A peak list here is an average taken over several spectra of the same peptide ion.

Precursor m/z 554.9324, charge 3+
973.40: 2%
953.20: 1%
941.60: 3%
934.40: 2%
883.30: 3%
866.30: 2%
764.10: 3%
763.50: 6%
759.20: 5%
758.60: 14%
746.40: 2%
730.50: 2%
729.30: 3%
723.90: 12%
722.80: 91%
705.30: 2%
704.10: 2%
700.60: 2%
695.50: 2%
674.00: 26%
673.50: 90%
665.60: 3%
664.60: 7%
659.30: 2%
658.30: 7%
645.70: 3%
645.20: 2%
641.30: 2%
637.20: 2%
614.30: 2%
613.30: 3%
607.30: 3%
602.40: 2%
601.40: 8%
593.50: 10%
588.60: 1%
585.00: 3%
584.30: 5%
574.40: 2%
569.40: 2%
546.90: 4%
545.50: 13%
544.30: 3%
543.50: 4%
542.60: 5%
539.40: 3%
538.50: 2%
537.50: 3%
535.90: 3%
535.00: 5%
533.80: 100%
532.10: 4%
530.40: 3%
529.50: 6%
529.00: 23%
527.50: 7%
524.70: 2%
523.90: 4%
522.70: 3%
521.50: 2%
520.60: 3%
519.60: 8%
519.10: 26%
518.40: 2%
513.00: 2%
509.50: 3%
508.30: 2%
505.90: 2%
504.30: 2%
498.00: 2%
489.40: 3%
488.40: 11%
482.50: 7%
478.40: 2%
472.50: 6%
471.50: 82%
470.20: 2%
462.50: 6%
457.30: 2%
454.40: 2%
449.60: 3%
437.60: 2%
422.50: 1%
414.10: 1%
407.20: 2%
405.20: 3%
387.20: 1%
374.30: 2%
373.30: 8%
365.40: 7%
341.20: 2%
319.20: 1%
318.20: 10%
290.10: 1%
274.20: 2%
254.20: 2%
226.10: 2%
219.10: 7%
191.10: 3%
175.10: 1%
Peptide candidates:
  M[Oxidation]AVC[Carbamidomethyl]EDPDKLDVVR (99%)
Formula: C68H115N19O25S2
Cleavages seen: 9 of 13
Protein's organism: Schizosaccharomyces pombe
Labelled peaks: a2 (191.10), b2 (219.10), b3 (318.20), y3 (373.30), y3 iso1 (374.30), y8++ (471.50), y4 (488.40), y4 iso1 (489.40), y9++ (529.00), y10++ (593.50), y5 (601.40), y5 iso1 (602.40), b5 (607.30), y11++ (673.50), y12++ (722.80), y13++ (758.60), y8 (941.60)

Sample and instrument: organism=Schizosaccharomyces pombe. Frag. method: CID. The fragment scans are low resolution (about ±0.5 m/z).